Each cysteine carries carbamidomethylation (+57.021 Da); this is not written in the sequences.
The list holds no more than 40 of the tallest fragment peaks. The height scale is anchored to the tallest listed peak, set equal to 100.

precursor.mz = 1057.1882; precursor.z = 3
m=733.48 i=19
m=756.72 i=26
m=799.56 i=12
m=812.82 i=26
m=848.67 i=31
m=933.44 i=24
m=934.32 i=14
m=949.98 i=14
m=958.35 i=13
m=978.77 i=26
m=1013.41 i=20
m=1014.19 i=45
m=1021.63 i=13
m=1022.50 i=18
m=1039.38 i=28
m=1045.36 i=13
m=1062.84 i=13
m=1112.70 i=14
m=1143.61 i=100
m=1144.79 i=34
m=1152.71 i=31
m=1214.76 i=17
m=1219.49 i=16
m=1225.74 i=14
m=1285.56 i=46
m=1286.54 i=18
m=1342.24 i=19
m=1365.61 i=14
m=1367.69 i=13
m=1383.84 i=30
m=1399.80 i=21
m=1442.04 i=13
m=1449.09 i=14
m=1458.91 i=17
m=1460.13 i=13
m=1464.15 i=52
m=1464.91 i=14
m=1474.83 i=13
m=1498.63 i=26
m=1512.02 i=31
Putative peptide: DMVQNHMLQMVALLAMEAPISLNSEDIR, 90%
Molecular formula: C134H225N37O43S4
Error: -0.4 ppm
Intensity explained: 48%
Bond coverage: 9 of 27
Protein match: Glucose-6-phosphate 1-dehydrogenase (zwf, A0A0H3KGM7)
Location: 239-266
Protein's organism: Staphylococcus aureus
Observed mass: 3168.543 Da
Residues whose order the peaks leave open: D1-L13, L14-A15, M16-E17, S21-L22, N23-D26
Marked peaks: {"733.48": "y6+", "756.72": "b13++", "848.67": "b15++", "933.44": "y8+", "934.32": "y8+ M+1", "978.77": "b17++", "1014.19": "b18++", "1062.84": "b19++", "1143.61": "y10+", "1144.79": "y10+ M+1", "1214.76": "y11+", "1219.49": "b22++", "1442.04": "b26++", "1474.83": "y13+", "1498.63": "b27++", "1512.02": "b13+"}

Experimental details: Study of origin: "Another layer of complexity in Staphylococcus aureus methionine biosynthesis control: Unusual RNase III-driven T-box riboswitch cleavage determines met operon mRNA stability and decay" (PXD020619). Species sampled: Staphylococcus aureus subsp. aureus str. Newman. Experimental condition: strain: Newman; material: cells; medium: chemically defined medium without methionine; treatment: methionine addition after methionine deprivation; dose: 10 mM methionine; time: 240 min after methionine addition; method: Orbitrap Elite, label-free. Digestion enzyme: trypsin. These are CID spectra. Fragments were measured at unit resolution, so match them within 0.5 m/z.